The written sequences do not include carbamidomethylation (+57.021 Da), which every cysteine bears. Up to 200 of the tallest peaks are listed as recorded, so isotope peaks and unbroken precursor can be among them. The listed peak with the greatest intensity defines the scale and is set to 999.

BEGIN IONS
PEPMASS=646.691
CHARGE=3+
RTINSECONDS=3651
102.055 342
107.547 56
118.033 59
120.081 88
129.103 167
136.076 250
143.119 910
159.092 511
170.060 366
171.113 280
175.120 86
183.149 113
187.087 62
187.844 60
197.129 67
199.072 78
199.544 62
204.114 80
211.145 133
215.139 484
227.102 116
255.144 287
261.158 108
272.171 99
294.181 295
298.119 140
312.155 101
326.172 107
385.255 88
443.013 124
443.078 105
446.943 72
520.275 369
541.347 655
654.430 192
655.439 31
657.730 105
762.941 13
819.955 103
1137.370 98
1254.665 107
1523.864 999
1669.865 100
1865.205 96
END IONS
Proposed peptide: GLEDIRPITCEIGVLPR
P(correct): 0.99
Theoretical neutral mass: 1937.0404 Da
Matched intensity: 57%
Cleavages seen: 9 of 16
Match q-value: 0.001
Explained peaks: 102.06: E immonium, 143.12: a2, 171.11: b2, 175.12: y1, 183.15: int PI-CO, 197.13: int IT-H2O, 211.15: int PI, 215.14: int IT, 255.14: y2-NH3, 272.17: y2, 385.26: y3, 541.35: y5, 654.43: y6, 655.44: y6 M+1, 819.96: y14++, 1254.67: y11, 1523.86: y13

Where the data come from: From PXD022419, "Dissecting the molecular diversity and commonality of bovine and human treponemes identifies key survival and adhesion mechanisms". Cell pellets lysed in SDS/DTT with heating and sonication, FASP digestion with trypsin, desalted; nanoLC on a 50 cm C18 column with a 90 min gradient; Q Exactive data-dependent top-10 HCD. Experimental condition: material: cell pellet. The proteins had been digested by trypsin. The instrument used was Q Exactive.